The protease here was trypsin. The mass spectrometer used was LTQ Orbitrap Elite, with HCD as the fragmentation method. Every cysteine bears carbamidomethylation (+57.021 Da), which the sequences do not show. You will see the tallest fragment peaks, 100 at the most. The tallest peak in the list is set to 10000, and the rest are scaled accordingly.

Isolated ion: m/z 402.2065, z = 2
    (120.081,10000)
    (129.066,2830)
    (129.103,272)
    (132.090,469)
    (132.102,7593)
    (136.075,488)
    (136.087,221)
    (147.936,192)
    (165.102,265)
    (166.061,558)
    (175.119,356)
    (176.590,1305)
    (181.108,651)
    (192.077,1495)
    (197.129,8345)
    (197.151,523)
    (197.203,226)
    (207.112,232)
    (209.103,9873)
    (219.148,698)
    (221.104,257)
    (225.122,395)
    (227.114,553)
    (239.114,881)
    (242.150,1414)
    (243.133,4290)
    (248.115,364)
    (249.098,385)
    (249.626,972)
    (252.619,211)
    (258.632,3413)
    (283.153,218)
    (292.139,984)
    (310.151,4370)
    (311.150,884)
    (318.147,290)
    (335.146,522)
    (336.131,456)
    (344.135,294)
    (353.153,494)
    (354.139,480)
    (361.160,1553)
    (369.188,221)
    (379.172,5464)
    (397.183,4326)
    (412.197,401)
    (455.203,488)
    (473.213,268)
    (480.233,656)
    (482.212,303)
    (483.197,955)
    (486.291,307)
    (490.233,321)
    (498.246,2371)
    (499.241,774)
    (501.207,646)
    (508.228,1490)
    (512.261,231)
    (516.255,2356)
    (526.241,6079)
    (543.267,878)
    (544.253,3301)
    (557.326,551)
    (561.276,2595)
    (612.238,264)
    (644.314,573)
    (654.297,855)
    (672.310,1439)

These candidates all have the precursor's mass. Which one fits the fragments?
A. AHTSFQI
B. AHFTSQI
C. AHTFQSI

A, AHTSFQI. Totals of matched b and y ions: 6 for A, 4 for B and 4 for C.

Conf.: very likely
Assignments:
120.081 immonium F
209.103 b2
132.102 y1
526.241 b5-H2O
379.172 b4-H2O
310.151 b3
397.183 b4
243.133 y2-NH3
544.253 b5
516.255 a5
672.310 b6
242.150 y2-H2O
292.139 b3-H2O
239.114 internal HT
654.297 b6-H2O
181.108 a2
644.314 a6
473.213 internal HTSF
221.104 internal HT-H2O
369.188 a4